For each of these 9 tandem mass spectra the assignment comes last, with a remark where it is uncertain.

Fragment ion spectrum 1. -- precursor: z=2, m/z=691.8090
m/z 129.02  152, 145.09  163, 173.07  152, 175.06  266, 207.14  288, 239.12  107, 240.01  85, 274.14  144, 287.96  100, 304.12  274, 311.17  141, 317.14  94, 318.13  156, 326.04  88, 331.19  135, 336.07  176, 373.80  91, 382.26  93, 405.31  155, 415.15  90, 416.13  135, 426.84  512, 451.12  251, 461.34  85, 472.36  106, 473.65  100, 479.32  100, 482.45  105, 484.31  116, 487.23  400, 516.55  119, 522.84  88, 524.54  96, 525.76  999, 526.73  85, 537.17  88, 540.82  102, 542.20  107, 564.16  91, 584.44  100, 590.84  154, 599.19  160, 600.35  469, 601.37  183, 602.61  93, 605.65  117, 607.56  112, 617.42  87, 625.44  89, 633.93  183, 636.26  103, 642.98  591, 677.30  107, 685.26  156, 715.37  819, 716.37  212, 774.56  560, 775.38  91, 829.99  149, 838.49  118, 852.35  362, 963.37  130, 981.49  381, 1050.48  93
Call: SFS[+79.9663]EHDLAQLR (prob. 0.90); alternatively S[+79.9663]FSEHDLAQLR (prob. 0.10)
The doubt is over which residue is modified.
Chemical formula: C56H88N17O22P
Calculated monoisotopic mass: 1381.6027 Da
Mass error: +0.5 ppm
Residues the ladder does not order: S1-S3, Q9-L10
Peak annotations, assuming the first:
mz,ion
175.06,y1
416.13,y3
487.23,y4
600.35,y5
715.37,y6
852.35,y7
426.84,y7^2
981.49,y8
1050.48,y9-98
525.76,y9-98^2
304.12,b3-98
685.26,b6-98
207.14,a2
642.98,parent-98^2
601.37,y5 isotope
716.37,y6 isotope

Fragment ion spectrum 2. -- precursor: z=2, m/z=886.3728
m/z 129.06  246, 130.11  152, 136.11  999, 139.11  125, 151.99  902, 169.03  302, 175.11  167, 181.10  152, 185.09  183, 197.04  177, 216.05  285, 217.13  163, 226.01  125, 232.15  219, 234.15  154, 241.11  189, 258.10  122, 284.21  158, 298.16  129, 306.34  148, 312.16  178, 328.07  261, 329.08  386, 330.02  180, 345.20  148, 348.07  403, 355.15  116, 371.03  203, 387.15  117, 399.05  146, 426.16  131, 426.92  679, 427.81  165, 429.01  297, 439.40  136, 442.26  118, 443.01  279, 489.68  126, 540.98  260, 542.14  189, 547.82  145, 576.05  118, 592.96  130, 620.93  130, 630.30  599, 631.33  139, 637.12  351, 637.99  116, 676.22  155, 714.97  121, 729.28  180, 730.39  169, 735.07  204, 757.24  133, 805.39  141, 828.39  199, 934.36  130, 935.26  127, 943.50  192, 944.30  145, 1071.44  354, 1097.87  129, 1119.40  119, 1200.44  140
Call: SQEEEQDVVLS[+79.9663]SEGR (prob. 0.60); alternatively SQEEEQDVVLSS[+79.9663]EGR (prob. 0.40)
The doubt is over which residue is modified.
Peak annotations, assuming the first:
mz,ion
175.11,y1
232.15,y2
216.05,b2
345.20,b3
630.30,y6-98
729.28,y7-98
943.50,y9-98
1071.44,y10-98
1200.44,y11-98
328.07,b3-17
828.39,y8-98 or b7-18
631.33,y6-98 isotope
944.30,y9-98 isotope

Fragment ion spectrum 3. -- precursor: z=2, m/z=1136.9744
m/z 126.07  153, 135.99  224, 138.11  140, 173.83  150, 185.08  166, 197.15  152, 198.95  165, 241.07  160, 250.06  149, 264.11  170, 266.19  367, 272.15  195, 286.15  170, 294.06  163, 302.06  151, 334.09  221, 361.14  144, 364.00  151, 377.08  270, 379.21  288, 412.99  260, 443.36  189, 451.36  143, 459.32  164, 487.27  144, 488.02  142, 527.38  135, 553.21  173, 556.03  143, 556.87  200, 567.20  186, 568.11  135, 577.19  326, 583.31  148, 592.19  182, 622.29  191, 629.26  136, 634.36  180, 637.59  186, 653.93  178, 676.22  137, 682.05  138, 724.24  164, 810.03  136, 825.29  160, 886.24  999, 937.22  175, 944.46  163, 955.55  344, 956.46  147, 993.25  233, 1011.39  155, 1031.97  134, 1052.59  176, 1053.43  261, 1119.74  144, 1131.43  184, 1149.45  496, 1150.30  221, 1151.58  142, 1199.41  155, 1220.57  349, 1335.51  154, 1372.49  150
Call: no reliable match

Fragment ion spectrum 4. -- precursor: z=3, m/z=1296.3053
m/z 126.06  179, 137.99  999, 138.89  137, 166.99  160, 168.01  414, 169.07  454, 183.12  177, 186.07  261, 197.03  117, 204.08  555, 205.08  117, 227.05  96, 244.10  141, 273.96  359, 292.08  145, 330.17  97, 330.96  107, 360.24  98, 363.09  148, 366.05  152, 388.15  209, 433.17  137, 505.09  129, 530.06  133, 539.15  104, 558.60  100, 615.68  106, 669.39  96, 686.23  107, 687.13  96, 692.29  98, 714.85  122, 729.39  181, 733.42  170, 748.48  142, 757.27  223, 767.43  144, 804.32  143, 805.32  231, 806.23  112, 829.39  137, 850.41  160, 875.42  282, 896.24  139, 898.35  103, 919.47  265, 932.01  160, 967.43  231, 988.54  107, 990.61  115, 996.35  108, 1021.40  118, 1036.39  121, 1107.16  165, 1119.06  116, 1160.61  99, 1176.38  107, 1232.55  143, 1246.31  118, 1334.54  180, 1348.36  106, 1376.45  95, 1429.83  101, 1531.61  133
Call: unassigned

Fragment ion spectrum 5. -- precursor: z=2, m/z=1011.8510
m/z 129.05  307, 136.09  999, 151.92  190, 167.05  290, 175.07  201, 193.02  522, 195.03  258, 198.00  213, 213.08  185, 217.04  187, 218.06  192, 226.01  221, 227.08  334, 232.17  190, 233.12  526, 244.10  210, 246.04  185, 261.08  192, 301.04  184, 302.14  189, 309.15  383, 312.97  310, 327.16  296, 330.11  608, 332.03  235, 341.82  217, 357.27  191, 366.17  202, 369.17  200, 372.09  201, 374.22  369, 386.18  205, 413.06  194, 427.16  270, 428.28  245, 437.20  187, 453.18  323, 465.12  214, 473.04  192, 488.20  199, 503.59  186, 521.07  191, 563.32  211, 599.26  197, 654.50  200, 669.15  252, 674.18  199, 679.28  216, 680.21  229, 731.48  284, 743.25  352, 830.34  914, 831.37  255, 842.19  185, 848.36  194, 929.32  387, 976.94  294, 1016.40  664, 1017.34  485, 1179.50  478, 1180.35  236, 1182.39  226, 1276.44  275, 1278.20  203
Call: unassigned

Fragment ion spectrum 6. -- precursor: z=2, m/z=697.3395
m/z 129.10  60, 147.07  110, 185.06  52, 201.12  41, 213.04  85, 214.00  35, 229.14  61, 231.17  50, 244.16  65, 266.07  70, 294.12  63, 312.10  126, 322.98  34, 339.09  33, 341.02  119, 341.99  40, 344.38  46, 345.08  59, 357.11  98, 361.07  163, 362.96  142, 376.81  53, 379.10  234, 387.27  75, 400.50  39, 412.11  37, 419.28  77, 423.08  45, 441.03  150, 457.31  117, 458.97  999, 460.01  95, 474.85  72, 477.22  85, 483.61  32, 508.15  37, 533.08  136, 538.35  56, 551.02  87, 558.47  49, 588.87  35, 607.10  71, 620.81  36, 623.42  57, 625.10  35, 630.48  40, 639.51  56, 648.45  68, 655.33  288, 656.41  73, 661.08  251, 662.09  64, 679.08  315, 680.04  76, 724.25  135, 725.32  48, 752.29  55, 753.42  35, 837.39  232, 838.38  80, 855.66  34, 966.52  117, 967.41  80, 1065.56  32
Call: ETVELS[+79.9663]PTGRPK (prob. 0.99)
Chemical formula: C56H97N16O23P
Calculated monoisotopic mass: 1392.6650 Da
Mass error: -0.4 ppm
Residues the ladder does not order: E1-T2, V3-E4, L5-S6, G9-R10
Peak annotations:
mz,ion
147.07,y1
244.16,y2
457.31,y4
558.47,y5
655.33,y6
231.17,b2
458.97,b4
129.10,y1-18
724.25,y7-98
362.96,y7-98^2
837.39,y8-98
966.52,y9-98
1065.56,y10-98
213.04,b2-18
312.10,b3-18
441.03,b4-18
533.08,y9^2 or y10-98^2
460.01,b4 isotope
656.41,y6 isotope
725.32,y7-98 isotope
838.38,y8-98 isotope
967.41,y9-98 isotope

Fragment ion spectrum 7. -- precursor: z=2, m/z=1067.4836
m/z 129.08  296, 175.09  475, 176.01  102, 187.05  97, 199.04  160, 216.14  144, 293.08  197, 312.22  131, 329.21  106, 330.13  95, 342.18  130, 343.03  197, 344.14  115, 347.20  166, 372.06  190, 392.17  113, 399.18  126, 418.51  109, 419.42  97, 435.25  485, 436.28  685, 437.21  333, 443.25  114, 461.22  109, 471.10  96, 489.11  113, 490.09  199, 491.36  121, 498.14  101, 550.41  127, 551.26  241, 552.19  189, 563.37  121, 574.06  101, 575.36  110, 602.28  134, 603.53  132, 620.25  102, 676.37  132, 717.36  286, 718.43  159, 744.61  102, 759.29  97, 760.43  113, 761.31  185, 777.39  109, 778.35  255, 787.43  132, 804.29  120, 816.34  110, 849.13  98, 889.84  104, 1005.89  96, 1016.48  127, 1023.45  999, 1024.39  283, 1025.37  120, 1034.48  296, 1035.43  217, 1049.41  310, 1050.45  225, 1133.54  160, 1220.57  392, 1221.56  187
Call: SKS[+79.9663]DSDTLSVETSPSSVATR (prob. 0.55); alternatively SKSDS[+79.9663]DTLSVETSPSSVATR (prob. 0.35)
The doubt is over which residue is modified.
Peak annotations, assuming the first:
mz,ion
175.09,y1
347.20,y3
620.25,y6
717.36,y7
804.29,y8
1034.48,y10
1133.54,y11
1220.57,y12
216.14,b2
498.14,b4
329.21,y3-18
1016.48,y10-18
199.04,b2-17
816.34,b8-98
602.28,b6-98 or y6-18
718.43,y7 isotope
1035.43,y10 isotope
1221.56,y12 isotope

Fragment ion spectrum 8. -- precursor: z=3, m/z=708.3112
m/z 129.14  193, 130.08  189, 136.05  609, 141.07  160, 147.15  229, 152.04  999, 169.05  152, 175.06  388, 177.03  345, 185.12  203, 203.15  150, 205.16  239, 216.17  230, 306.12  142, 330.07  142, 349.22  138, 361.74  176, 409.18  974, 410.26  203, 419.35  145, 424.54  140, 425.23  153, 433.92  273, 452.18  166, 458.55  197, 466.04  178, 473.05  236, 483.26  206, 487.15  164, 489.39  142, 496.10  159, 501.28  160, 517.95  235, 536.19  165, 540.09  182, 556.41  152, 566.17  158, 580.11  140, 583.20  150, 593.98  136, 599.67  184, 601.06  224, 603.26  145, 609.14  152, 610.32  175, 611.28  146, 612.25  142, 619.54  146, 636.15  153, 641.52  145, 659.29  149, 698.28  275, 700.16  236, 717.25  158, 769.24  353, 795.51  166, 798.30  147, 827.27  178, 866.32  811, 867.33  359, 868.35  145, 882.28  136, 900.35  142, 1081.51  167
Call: GFSSSNPS[+79.9663]VVSQPASSDPHR (prob. 0.40); alternatively GFSSS[+79.9663]NPSVVSQPASSDPHR (prob. 0.20); alternatively GFSS[+79.9663]SNPSVVSQPASSDPHR (prob. 0.20); alternatively GFSSSNPSVVS[+79.9663]QPASSDPHR (prob. 0.10)
The doubt is over which residue is modified.
Peak annotations, assuming the first:
mz,ion
175.06,y1
409.18,y3
611.28,y5
306.12,y5^2
698.28,y6
769.24,y7
866.32,y8
1081.51,y10
580.11,b6
177.03,a2
205.16,y3^2 or b2
410.26,y3 isotope
867.33,y8 isotope

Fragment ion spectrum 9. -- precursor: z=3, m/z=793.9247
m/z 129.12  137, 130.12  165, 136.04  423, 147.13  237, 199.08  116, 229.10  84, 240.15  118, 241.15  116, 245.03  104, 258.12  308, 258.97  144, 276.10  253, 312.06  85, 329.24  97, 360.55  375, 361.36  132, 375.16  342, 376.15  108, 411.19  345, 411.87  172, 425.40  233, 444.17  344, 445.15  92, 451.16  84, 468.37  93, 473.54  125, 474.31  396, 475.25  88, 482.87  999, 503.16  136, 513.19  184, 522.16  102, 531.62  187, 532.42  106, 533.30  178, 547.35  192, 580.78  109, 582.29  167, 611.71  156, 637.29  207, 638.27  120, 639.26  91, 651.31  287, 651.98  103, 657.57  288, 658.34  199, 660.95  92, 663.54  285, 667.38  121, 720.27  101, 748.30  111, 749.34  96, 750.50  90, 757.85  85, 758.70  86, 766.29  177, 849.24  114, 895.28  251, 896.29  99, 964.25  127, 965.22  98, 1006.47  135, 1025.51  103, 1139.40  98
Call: RTADS[+79.9663]S[+79.9663]S[+79.9663]S[+79.9663]EDEEEYVVEK (prob. 0.40); alternatively RT[+79.9663]ADSS[+79.9663]S[+79.9663]S[+79.9663]EDEEEYVVEK (prob. 0.15); alternatively RT[+79.9663]ADS[+79.9663]S[+79.9663]S[+79.9663]SEDEEEYVVEK (prob. 0.15); alternatively RT[+79.9663]ADS[+79.9663]SS[+79.9663]S[+79.9663]EDEEEYVVEK (prob. 0.15)
The doubt is over which residue is modified.
Peak annotations, assuming the first:
mz,ion
147.13,y1
276.10,y2
375.16,y3
474.31,y4
637.29,y5
766.29,y6
895.28,y7
1139.40,y9
258.12,b2
329.24,b3
444.17,b4
748.30,y6-18
513.19,b5-98
758.70,b12-98^2
129.12,a1 or y1-18
136.04,imm. Y
376.15,y3 isotope
445.15,b4 isotope
475.25,y4 isotope
896.29,y7 isotope

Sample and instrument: The biological source of the sample is Mus musculus. The mass spectrometer used for acquisition was Orbitrap Fusion Lumos. Fragment tolerance: 0.5 m/z.